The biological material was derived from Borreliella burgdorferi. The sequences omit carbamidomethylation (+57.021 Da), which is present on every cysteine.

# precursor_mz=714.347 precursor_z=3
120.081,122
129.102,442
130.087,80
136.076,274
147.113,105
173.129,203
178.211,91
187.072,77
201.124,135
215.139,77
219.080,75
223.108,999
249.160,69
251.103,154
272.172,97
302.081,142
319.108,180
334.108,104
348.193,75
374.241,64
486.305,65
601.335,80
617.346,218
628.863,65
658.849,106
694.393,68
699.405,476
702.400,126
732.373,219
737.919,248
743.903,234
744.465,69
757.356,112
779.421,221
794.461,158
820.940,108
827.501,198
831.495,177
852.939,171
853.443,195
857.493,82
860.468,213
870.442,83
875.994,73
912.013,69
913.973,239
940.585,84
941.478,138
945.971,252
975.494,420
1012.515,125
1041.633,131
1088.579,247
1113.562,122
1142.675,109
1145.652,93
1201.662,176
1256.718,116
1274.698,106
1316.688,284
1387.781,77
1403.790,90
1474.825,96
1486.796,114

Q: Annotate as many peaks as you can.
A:
| m/z | ion |
|---|---|
| 223.108 | a2 |
| 975.494 | y8 |
| 1316.688 | y11 |
| 136.076 | Y immonium |
| 945.971 | y17++ |
| 1088.579 | y9 |
| 913.973 | y17-CH4SO++ |
| 743.903 | y13++ |
| 779.421 | y14++ |
| 732.373 | y6 |
| 617.346 | y5 |
| 860.468 | y7 |
| 853.443 | y15++ iso1 |
| 1201.662 | y10 |
| 852.939 | y15++ |
| 251.103 | b2 |
| 1486.796 | y13 |
| 820.940 | y15-CH4SO++ |
| 658.849 | y11++ |
| 334.108 | internal-GEM[Oxidation] |
| 272.172 | y2 |
| 601.335 | y10++ |
| 187.072 | internal-GE |
| 215.139 | internal-TL |
| 219.080 | internal-M[Oxidation]A |
| 486.305 | y4 |

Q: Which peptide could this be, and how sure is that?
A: SYGEM[Oxidation]AGIDLIDKDMTLPR
Est. probability: 0.99

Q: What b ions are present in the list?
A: b2.

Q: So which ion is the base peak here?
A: The peak at m/z 223.108 is a2: the first 2 residues (SY), charge 1+, minus CO.

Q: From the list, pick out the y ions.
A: y2, y4, y5, y6, y7, y8, y9, y10, y11, y13, y14, y15 and y17.